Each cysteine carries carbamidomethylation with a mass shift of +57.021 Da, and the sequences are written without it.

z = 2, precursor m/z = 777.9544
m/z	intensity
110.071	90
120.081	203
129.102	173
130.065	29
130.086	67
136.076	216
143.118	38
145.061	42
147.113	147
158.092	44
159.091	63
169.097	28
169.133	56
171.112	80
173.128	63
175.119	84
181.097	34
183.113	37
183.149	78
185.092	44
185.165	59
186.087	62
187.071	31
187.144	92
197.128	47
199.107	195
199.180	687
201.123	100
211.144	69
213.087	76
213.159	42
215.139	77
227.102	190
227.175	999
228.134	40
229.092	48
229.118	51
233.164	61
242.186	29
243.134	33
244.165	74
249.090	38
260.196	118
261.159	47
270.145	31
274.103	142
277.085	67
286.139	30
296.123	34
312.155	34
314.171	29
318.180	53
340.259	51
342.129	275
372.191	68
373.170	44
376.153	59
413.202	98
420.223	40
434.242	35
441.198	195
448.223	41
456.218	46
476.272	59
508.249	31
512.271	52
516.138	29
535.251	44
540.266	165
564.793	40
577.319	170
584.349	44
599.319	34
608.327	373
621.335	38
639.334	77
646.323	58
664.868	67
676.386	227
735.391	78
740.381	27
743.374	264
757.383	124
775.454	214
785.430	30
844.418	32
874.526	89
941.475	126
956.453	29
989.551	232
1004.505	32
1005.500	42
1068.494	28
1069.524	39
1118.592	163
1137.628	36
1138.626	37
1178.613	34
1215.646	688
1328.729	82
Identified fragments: none
Rank 1: no confident match

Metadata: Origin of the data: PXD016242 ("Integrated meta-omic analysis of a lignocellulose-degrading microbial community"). Sample conditions: organism: SEM1b microbial consortium (Ruminiclostridium thermocellum, Coprothermobacter proteolyticus, Methanothermobacter thermautotrophicus and others); material: cells from culture; medium: spruce cellulose medium; time: 18 h. The enzyme used for digestion was trypsin. Mass spectrometer: Q Exactive. Fragmentation method: HCD.